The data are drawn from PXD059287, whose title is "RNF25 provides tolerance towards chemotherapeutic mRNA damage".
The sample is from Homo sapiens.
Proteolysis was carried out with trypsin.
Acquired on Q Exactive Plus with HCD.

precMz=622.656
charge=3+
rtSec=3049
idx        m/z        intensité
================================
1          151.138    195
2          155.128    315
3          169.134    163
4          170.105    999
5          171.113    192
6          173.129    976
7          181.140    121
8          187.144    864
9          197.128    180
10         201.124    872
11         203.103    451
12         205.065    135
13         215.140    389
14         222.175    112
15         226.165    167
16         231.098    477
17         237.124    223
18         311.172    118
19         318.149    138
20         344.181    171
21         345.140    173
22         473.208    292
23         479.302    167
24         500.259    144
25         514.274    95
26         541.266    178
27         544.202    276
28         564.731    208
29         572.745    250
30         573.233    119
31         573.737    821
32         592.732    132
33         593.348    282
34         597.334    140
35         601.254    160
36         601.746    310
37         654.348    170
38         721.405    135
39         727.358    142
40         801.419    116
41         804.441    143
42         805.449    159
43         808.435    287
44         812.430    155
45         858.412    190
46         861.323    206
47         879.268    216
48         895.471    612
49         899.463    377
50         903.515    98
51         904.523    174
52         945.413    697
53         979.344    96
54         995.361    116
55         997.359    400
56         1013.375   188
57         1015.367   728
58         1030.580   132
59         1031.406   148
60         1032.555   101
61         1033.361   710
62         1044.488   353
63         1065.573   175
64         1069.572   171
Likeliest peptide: TENPVIM[+15.9949]GLSSQNGQLR[+6.0201]
How sure: 99%
Monoisotopic mass: 1864.9408 Da
Explained intensity: 19%
Measured neutral mass: 1864.946 Da
Assigned peaks:
y8 895.471
b2 231.098
a2 203.103
y7 808.435
y5 593.348
b8 858.412
b5 541.266
y10 1065.573
b3 345.140
b6 654.348
y4 479.302
y6 721.405
y1 181.140